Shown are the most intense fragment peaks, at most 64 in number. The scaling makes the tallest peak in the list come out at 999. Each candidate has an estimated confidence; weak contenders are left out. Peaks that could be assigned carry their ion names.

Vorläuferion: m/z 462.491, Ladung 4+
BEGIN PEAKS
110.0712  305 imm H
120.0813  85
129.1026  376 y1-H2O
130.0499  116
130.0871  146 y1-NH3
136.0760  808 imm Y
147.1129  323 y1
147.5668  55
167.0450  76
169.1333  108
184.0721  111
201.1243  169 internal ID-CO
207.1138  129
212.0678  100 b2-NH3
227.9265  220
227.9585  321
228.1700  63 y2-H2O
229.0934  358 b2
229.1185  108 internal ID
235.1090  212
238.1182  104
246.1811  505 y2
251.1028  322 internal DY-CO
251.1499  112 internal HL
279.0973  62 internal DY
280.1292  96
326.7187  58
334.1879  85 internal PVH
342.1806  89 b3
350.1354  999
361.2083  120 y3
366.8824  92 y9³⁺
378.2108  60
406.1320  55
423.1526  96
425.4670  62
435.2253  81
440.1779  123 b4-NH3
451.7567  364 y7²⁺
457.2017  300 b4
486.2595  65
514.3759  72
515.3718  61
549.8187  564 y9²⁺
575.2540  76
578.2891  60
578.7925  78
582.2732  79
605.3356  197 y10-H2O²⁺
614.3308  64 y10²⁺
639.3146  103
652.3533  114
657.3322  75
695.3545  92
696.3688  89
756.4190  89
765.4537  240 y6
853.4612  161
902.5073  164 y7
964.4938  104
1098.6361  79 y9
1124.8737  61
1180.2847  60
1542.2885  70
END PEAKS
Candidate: NNIDYEPVHLYKDVK [confident, 99%]
Neutral mass: 1845.935 Da
Order taken from the database: P7-V8, L10-K12

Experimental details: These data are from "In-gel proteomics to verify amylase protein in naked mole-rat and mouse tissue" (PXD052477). The study's record names Mus musculus and Heterocephalus glaber. Recorded for this sample: extract: in-gel tryptic digest. Digest: trypsin. The fragmentation method was HCD, and the measurements were made on Orbitrap Exploris 480.